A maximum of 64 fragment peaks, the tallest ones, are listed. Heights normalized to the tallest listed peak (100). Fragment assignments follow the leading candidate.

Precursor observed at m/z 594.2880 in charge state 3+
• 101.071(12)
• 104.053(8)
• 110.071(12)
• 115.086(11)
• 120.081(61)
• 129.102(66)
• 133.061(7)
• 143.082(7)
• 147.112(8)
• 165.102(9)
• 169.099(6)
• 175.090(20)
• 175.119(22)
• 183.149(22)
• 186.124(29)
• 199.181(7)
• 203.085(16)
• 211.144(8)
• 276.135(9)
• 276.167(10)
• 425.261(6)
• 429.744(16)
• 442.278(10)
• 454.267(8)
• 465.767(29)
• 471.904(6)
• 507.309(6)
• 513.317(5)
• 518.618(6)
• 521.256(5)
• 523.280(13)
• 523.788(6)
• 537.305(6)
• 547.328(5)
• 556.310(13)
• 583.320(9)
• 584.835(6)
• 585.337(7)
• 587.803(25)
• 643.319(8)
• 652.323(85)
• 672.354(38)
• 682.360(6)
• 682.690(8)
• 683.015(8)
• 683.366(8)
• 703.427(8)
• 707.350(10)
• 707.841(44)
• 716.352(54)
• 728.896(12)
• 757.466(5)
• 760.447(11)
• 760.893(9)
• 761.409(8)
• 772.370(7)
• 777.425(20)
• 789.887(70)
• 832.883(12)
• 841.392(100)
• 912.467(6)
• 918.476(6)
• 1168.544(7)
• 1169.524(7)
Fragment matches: 175.119 [y1 +R], 442.278 [y4 +PGL], 513.317 [y5 +A], 465.767 [y8^2 +FNR], 523.280 [y9^2 +D], 587.803 [y10^2 +E], 652.323 [y11^2 +E], 716.352 [y12^2 +Q], 789.887 [y13^2 +F], 841.392 [y14^2 +C], 203.085 [b2 +VC], 643.319 [y11-H2O^2], 707.350 [y12-H2O^2], 707.841 [y12-NH3^2], 832.883 [y14-NH3^2], 175.090 [a2], 169.099 [int(AP)], 276.135 [int(FQ)], 101.071 [imm(Q)], 120.081 [imm(F)]
Possible peptides:
* VCFQEEDFNRAPGLR (0.99)
Theoretical neutral mass: 1779.8363 Da
Error: +3.3 ppm
Share of listed intensity explained: 56%
Protein: SLA1 homology domain-containing protein (Amuc_0137, B2ULT7)
Position in protein: 241-255
Taxon: Akkermansia muciniphila
Order taken from the database: F8-R10, P12-L14

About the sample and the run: The sample analysed here came from Akkermansia muciniphila ATCC BAA-835. Sample details: strain: MucT (ATCC BAA-835); material: cells; medium: basal medium; treatment: vehicle control; time: 21 h. Protease for the digest: trypsin. How were the spectra acquired? On Orbitrap Exploris 480, using HCD.